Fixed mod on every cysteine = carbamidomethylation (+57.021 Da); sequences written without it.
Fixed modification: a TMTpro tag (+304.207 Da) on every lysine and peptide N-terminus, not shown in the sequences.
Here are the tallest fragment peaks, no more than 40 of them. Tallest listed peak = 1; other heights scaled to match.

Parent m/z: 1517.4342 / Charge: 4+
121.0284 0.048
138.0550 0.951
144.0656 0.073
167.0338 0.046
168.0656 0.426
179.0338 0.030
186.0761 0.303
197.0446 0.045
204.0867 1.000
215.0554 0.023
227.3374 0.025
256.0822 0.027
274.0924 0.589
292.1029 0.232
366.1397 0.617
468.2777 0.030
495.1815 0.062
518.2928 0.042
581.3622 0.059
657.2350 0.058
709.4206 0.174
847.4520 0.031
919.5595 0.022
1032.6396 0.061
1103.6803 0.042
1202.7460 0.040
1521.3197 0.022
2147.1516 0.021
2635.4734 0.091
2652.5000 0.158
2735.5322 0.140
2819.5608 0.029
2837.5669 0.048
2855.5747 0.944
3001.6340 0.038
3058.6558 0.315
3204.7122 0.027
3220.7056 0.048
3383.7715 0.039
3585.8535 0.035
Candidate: YLQPLLAVQFTN[+3413.2167]LTLDTEIR with an M+1 precursor
Probability correct: 0.90
Calculated mass: 6064.7026 Da
Matched intensity: 90%
Bond coverage: 9 of 19
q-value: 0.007
Observed mass: 6065.708 Da (M+1 peak)
Order not fixed by the main ion series: P4-L5, Q9-L13, T14-D16, T17-R20
Peaks accounted for:
| m/z | ion |
|---|---|
| 138.0550 | HexNAc fragment oxonium |
| 144.0656 | HexNAc fragment oxonium |
| 168.0656 | HexNAc-2H2O oxonium |
| 186.0761 | HexNAc-H2O oxonium |
| 204.0867 | HexNAc oxonium |
| 274.0924 | NeuAc-H2O oxonium |
| 292.1029 | NeuAc oxonium |
| 366.1397 | HexHexNAc oxonium |
| 468.2777 | b1 |
| 518.2928 | y4 |
| 581.3622 | b2 |
| 657.2350 | HexHexNAcNeuAc oxonium |
| 709.4206 | b3 |
| 847.4520 | y7 |
| 919.5595 | b5 |
| 1032.6396 | b6 |
| 1103.6803 | b7 |
| 1202.7460 | b8 |
| 2652.5000 | Y0 |
| 2855.5747 | Y1 |
| 3001.6340 | Y1+Fuc |
| 3058.6558 | Y2 |
| 3204.7122 | Y2+Fuc |
| 3220.7056 | Y3 |

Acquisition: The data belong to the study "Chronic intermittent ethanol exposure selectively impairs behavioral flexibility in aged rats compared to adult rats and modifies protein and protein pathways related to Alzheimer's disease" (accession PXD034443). Species of origin: Rattus norvegicus. Recorded for this sample: material: hippocampus; time: young adult (8 weeks old at start); tmt mix: ethanol gavage and water gavage rats; fraction: 6. The enzyme used for digestion was trypsin. MS used: Q Exactive HF.